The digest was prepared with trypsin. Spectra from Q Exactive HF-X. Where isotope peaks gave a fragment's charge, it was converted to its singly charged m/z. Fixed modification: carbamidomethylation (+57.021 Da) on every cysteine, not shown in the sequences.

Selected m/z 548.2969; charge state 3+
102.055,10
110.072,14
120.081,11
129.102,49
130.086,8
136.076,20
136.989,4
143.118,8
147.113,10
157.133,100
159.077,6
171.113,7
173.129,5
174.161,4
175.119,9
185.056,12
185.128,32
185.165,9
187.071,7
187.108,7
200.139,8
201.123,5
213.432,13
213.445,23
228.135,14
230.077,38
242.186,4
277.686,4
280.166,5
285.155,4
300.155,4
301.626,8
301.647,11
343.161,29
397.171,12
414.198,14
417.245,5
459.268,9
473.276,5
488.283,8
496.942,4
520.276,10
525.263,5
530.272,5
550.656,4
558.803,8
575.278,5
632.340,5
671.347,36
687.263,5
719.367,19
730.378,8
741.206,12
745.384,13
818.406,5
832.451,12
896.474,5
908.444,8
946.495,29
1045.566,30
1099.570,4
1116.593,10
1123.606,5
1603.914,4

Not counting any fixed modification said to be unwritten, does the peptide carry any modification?
No, there is none to report.

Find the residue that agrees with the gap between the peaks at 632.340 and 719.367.
The two peaks differ by 87.027; this matches serine (S), residue mass 87.032.

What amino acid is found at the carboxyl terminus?
Lysine, K.

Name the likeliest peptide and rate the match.
AIDNLAVNLSNENKK
Match confidence: very high, 99%
Not ruled out: none

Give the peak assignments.
102.055 is imm. E, 129.102 is y1-H2O, 130.086 is y1-NH3, 147.113 is y1, 157.133 is a2, 185.128 is b2, 285.155 is internal AVN, 300.155 is b3, 343.161 is internal IDN, 397.171 is b4-NH3, 414.198 is b4, 558.803 is y10 2+, 632.340 is y5, 719.367 is y6, 832.451 is y7, 946.495 is y8, 1045.566 is y9, 1099.570 is y10-NH3, 1116.593 is y10

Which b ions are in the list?
b2, b3 and b4.